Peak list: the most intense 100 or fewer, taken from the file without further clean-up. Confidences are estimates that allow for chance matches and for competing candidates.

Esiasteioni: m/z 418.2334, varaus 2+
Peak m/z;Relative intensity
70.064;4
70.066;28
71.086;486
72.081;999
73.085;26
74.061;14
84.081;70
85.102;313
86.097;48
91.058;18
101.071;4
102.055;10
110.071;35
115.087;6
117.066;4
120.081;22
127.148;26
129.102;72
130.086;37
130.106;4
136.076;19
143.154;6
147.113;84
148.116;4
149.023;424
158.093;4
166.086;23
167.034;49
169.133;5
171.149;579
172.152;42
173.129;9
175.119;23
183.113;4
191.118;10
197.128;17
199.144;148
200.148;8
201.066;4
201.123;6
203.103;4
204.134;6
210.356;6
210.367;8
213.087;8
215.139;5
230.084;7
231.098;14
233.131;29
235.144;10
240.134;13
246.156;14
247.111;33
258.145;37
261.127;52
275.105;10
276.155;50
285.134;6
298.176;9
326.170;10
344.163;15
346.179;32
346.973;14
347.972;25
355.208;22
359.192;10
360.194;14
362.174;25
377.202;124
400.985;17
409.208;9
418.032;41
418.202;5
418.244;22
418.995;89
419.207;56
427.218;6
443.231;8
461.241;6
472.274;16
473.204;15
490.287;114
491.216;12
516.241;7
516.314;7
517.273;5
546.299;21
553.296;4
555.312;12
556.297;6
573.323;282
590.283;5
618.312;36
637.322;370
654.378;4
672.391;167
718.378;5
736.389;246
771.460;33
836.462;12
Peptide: VVM[+15.9949]LTEK, 99%
Elemental formula: C36H66N8O12S
Theoretical neutral mass: 834.4521 Da
Share of listed intensity explained: 65%
Cleavages seen: 6 of 6
Protein: Putative PQQ dependent glucose 1-dehydrogenase (NVIE_023630, A0A060HMB7)
Location: 142-148
Neutral mass: 834.452 Da
Order not fixed by the main ion series: none
Labelled peaks:
147.113: y1 +K
276.155: y2 +E
377.202: y3 +T
490.287: y4 +L
637.322: y5 +M[+15.9949]
736.389: y6 +V
199.144: b2 +VV
346.179: b3 +M[+15.9949]
129.102: y1-H2O
130.086: y1-NH3
258.145: y2-H2O
359.192: y3-H2O
472.274: y4-H2O
573.323: y5-CH4SO
672.391: y6-CH4SO
718.378: y6-H2O
171.149: a2
197.128: internal-LT-H2O
203.103: internal-TE-CO
213.087: internal-TE-H2O
215.139: internal-LT
231.098: internal-TE
233.131: internal-M[+15.9949]L-CO
247.111: internal-VM[+15.9949]
261.127: internal-M[+15.9949]L
344.163: internal-M[+15.9949]LT-H2O
360.194: internal-VM[+15.9949]L
362.174: internal-M[+15.9949]LT
461.241: internal-VM[+15.9949]LT
491.216: internal-M[+15.9949]LTE
72.081: imm. V
74.061: imm. T
84.081: imm. K-NH3
86.097: imm. L/I
102.055: imm. E
73.085: imm. V iso1
130.106: y1-H2O iso1
148.116: y1 iso1
172.152: a2 iso1
200.148: b2 iso1

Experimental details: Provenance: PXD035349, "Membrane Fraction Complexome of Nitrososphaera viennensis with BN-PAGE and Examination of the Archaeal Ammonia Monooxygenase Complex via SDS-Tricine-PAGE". Sampled organism(s): Nitrososphaera viennensis EN76. The study characterises the membrane protein complexes of the ammonia-oxidizing archaeon Nitrososphaera viennensis to determine the subunit composition of the ammonia monooxygenase (AMO) complex. Membrane proteins from bioreactor-grown cells were separated by blue native PAGE, and gel bands were analysed by proteomics. The main AMO band was further resolved by SDS-Tricine-PAGE, and an AmoC band was digested with trypsin, chymotrypsin or GluC to distinguish AmoC homologs. Sample details: strain: EN76; material: membrane fraction; medium: freshwater medium with ammonium chloride and pyruvate; setting: continuous bioreactor culture; extract: n-dodecyl-beta-D-maltoside solubilised membrane proteins, gel bands. Proteolytic enzyme: trypsin. Instrument | Q Exactive HF. Fragment m/z values are singly charged equivalents where a charge could be assigned, and as recorded otherwise.